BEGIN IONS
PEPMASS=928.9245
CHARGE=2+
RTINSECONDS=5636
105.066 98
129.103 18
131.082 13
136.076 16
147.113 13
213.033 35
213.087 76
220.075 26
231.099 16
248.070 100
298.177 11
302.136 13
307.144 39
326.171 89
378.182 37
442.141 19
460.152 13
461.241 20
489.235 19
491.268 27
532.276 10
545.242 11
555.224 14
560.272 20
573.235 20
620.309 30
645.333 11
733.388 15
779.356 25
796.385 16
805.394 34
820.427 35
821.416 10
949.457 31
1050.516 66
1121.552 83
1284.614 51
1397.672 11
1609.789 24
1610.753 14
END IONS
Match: SC[Carbamidomethyl]PDLYATESIELAC[Carbamidomethyl]K
Confidence: 0.99
Alternatives: none
Modified residues: carbamidomethylation on C2 and carbamidomethylation on C15
Formula: C78H125N19O29S2
Monoisotopic mass: 1855.8332 Da
Precursor mass error: +0.7 ppm
Share of listed intensity explained: 79%
Stretches of unproven order: S1-C2, P3-D4
Fragment matches:
248.070 b2
326.171 internal-PDL
1121.552 y10
213.087 internal-PD
1050.516 y9
1284.614 y11
307.144 y2
378.182 y3
820.427 y7
805.394 y14^2+
949.457 y8
620.309 y5
491.268 y4
220.075 a2
1609.789 y14
573.235 b5
560.272 internal-PDLYA
442.141 b4-18
489.235 internal-PDLY
129.103 y1-18
136.076 Imm-Y
796.385 y14-18^2+
231.099 internal-TE
733.388 y6
555.224 b5-18
147.113 y1
302.136 internal-ATE
460.152 b4
545.242 a5

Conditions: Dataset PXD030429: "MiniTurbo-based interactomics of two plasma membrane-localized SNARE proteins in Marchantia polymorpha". This one is from Marchantia polymorpha. Proteins were cut into peptides with trypsin. Precursors were fragmented using HCD; instrument: Q Exactive.